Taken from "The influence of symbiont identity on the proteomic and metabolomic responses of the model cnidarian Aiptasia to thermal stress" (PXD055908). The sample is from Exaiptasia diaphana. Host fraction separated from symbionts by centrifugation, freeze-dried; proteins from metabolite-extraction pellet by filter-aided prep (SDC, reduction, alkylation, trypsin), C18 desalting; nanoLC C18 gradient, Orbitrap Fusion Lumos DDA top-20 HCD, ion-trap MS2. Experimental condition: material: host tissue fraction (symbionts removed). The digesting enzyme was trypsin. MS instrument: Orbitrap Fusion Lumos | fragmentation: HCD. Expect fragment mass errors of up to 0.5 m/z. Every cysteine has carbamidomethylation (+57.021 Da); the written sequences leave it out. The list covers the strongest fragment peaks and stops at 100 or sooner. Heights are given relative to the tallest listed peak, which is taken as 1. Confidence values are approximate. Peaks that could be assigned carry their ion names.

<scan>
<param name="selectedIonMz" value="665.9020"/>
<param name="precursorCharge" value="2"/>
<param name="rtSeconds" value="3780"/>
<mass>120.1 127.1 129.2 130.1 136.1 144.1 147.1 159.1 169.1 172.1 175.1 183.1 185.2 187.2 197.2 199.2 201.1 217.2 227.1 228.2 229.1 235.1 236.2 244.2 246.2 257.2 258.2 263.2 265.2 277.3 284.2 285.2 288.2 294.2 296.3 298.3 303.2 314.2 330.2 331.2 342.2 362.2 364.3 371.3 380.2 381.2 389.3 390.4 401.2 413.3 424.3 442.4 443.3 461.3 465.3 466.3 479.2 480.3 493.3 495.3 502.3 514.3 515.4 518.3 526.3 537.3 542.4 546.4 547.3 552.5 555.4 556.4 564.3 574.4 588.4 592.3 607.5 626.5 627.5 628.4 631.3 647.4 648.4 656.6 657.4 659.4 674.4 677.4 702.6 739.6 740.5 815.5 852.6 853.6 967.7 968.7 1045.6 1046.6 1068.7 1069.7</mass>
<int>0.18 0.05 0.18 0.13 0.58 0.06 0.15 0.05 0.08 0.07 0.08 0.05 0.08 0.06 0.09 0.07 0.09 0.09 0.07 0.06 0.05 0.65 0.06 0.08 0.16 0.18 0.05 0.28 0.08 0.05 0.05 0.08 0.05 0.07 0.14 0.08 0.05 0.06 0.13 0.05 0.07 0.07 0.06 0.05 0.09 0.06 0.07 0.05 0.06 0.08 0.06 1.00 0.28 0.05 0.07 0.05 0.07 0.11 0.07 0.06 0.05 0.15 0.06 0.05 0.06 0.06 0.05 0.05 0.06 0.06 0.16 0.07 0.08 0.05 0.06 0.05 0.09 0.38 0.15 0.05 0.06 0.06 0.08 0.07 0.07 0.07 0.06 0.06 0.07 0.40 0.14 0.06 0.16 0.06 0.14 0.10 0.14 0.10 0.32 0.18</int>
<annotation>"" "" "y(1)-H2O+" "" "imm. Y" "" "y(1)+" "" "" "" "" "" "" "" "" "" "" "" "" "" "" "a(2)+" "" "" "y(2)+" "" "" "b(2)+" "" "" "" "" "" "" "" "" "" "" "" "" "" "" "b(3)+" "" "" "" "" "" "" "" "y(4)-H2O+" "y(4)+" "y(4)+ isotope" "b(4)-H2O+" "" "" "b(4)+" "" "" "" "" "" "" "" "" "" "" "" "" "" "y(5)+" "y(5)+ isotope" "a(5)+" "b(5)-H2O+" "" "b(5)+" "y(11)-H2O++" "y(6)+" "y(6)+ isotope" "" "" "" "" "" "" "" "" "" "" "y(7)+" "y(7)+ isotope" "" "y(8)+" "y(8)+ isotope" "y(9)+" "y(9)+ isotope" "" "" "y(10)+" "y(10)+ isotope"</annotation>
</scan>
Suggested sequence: VYTDLLAIPVVK [very high, 99%]
PTMs: none | Matched intensity: 53% | Backbone bonds with an ion: 9 of 11 | Observed mass: 1329.789 Da | Residues the ladder does not order: V1-Y2, P9-V10